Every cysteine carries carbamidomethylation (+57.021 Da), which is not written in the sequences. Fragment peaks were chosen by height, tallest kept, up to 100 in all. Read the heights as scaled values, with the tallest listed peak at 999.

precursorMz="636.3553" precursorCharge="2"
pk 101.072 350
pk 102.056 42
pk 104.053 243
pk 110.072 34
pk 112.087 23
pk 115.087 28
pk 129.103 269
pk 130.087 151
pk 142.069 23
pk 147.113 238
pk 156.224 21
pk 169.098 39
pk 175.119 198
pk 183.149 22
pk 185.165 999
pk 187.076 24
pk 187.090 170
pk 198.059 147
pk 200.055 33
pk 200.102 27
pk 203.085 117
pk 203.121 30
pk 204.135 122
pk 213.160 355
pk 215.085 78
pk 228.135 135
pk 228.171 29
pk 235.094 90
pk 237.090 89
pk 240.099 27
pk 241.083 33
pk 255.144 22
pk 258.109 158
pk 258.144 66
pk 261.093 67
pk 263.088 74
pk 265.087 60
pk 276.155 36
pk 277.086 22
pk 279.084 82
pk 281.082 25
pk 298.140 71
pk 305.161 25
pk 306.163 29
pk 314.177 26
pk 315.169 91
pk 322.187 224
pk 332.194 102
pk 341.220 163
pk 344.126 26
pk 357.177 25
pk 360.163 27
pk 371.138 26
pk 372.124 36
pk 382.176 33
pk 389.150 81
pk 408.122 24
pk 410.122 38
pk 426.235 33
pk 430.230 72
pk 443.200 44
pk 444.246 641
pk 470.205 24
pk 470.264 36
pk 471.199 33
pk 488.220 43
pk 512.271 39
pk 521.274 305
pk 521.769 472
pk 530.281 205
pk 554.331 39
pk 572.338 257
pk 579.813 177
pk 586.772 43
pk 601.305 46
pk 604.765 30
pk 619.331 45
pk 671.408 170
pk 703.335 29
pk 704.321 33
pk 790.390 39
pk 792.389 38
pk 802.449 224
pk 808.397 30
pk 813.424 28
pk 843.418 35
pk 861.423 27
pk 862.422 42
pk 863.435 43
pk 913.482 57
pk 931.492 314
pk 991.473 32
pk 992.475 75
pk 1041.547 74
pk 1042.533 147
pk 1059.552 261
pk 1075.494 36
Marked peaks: 147.113 y1; 276.155 y2; 444.246 y4; 572.338 y5; 671.408 y6; 802.449 y7; 931.492 y8; 1059.552 y9; 530.281 y9(2+); 579.813 y10(2+); 213.160 b2; 341.220 b3; 470.264 b4; 601.305 b5; 129.103 y1-H2O; 130.087 y1-NH3; 258.144 y2-H2O; 426.235 y4-H2O; 554.331 y5-H2O; 913.482 y8-H2O; 1041.547 y9-H2O; 1042.533 y9-NH3; 521.274 y9-H2O(2+); 521.769 y9-NH3(2+); 185.165 a2; 169.098 internal PA; 228.135 internal VQ; 228.171 internal VK; 240.099 internal QE-H2O; 258.109 internal QE; 261.093 internal EM; 298.140 internal PAE; 357.177 internal VQE; 371.138 internal QEM-H2O; 389.150 internal QEM; 488.220 internal VQEM; 101.072 immonium Q; 102.056 immonium E; 104.053 immonium M
Peptide matches:
1. IVQEMVKPAEK, 99%
Modifications: none; Theoretical neutral mass: 1270.6955 Da; Intensity explained: 70%; Protein match: Band 7 protein (Pden_4673, A1BB40); Location: 457-467; Species: Paracoccus denitrificans; Order not fixed by the main ion series: P8-A9

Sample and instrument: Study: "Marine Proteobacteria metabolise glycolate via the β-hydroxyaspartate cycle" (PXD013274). Sampled organism(s): Paracoccus denitrificans PD1222. Sample conditions: strain: PD1222; material: cells; time: mid-exponential phase; extract: SDS lysate, tryptic peptides (SP3). Protease used: trypsin. Instrument = Q Exactive.